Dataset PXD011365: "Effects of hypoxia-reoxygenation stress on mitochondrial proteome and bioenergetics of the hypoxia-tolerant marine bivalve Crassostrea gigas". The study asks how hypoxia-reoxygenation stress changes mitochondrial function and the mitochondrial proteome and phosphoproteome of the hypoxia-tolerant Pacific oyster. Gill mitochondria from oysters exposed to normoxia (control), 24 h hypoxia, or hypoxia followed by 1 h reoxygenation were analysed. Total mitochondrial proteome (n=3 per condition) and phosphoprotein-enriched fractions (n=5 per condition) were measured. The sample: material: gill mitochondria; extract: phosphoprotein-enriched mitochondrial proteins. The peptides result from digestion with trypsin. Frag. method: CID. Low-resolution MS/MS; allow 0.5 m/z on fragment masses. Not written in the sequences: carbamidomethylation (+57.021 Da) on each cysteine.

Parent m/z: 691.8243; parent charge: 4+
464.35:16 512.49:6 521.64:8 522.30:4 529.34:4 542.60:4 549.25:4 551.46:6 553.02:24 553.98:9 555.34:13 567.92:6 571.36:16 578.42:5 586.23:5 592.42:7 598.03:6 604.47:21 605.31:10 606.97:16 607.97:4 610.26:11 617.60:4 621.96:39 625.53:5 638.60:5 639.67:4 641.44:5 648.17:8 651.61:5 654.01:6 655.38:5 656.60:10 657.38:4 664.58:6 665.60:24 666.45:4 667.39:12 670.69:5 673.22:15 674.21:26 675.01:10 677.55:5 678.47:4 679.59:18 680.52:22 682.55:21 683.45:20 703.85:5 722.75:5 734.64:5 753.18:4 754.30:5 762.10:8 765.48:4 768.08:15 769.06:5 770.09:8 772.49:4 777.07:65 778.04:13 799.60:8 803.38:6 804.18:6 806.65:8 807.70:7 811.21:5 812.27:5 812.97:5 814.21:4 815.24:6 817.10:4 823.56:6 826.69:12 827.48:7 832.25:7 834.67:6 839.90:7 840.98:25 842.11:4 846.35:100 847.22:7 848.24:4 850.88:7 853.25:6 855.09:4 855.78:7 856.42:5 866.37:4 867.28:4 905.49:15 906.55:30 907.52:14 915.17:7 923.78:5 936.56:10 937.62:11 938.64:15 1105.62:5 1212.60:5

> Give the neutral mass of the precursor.
2763.268 Da, from (m/z − 1.00728) × 4.

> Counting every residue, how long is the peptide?
The peptide is 23 residues long.

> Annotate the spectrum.
571.36  y10^2
621.96  y11^2
777.07  y13^2
840.98  y14^2
610.26  y15^3
648.17  y16^3
846.35  y21^3
529.34  b5
1212.60  b10
606.97  b10^2
768.08  y13-H2O^2
464.35  y8^2 or y12^3

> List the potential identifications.
1. DIGDKYMNFQYFTVDGNPDNVRR (very strong)